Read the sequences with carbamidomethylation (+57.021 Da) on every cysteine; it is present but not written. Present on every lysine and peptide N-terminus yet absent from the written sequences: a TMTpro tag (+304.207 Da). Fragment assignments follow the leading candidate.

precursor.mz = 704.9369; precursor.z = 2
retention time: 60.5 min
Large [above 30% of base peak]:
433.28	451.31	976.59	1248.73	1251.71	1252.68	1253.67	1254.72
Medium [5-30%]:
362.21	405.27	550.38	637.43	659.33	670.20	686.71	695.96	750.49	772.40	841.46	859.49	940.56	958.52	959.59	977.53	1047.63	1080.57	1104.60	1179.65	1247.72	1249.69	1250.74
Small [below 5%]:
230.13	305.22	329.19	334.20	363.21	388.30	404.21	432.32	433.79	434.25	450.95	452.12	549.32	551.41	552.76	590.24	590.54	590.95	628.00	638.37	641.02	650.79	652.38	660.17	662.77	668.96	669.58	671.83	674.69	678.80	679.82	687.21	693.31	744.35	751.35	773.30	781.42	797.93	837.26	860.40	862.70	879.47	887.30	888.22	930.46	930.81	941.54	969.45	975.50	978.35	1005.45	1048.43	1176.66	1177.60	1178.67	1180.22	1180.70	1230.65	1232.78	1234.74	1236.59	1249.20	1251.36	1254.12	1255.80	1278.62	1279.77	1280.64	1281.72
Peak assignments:
- 976.59: y6
- 433.28: b2
- 451.31: y1
- 958.52: b7
- 637.43: y3
- 362.21: b1
- 659.33: b4
- 772.40: b5
- 695.96: p-H2O 2+
- 750.49: y4
- 977.53: y6 isotope
- 940.56: b7-H2O
- 550.38: y2
- 405.27: a2
- 859.49: b6
- 1047.63: y7
- 841.46: b6-H2O
- 773.30: b5 isotope
- 660.17: b4 isotope
- 751.35: y4 isotope
- 452.12: y1 isotope
- 860.40: b6 isotope
- 638.37: y3 isotope
- 879.47: y5
- 551.41: y2 isotope
- 1048.43: y7 isotope
- 363.21: b1 isotope
Candidate: GAPELSVK 0.99
Precursor error: +0.7 ppm
Share of listed intensity explained: 51%
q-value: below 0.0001
Neutral mass: 1407.859 Da

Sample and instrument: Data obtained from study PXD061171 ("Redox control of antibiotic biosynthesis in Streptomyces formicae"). Source organism: Streptomyces formicae. Sample details: material: whole-cell biomass; medium: SFM agar; time: 5 days growth. Protein digestion was performed with trypsin. MS2 spectra: CID, acquired on Orbitrap Eclipse. Low-resolution MS/MS; allow 0.5 m/z on fragment masses.